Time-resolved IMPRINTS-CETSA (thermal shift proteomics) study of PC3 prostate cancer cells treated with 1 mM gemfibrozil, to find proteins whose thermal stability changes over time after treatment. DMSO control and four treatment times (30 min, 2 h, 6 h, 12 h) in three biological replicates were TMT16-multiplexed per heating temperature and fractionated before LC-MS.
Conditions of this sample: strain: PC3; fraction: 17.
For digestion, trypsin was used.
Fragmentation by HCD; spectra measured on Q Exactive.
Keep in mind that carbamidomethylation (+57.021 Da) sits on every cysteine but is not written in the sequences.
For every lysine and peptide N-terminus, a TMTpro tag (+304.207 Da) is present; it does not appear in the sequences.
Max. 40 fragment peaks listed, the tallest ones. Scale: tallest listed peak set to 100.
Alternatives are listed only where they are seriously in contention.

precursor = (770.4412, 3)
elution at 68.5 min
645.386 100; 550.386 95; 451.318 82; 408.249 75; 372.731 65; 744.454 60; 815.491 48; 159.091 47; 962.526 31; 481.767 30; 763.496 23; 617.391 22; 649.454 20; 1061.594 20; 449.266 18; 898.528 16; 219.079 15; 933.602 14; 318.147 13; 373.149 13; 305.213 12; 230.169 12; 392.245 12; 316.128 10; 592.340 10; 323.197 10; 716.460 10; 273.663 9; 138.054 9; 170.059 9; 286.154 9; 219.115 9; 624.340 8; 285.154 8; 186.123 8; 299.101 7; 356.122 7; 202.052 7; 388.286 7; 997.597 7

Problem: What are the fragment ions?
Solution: 451.318 y1+ +K, 550.386 y2+ +V, 649.454 y3+ +V, 763.496 y4+ +N, 933.602 y6+ +GL, 392.245 b1+ +S, 449.266 b2+ +G, 645.386 b4+ +PV, 744.454 b5+ +V, 815.491 b6+ +A, 962.526 b7+ +M(ox), 1061.594 b8+ +V, 898.528 b7-CH4SO+, 997.597 b8-CH4SO+, 617.391 a4+, 716.460 a5+, 219.079 internal-AM(ox), 285.154 internal-GLN, 286.154 internal-VW, 316.128 internal-WE, 318.147 internal-VAM(ox), 373.149 internal-WEG, 159.091 immonium W, 305.213 whole tag

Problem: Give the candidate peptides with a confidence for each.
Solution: SGPVVAM(ox)VWEGLNVVK (firm)

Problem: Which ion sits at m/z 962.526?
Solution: m/z 962.526 is b7+: the first 7 residues (SGPVVAM), charge 1+.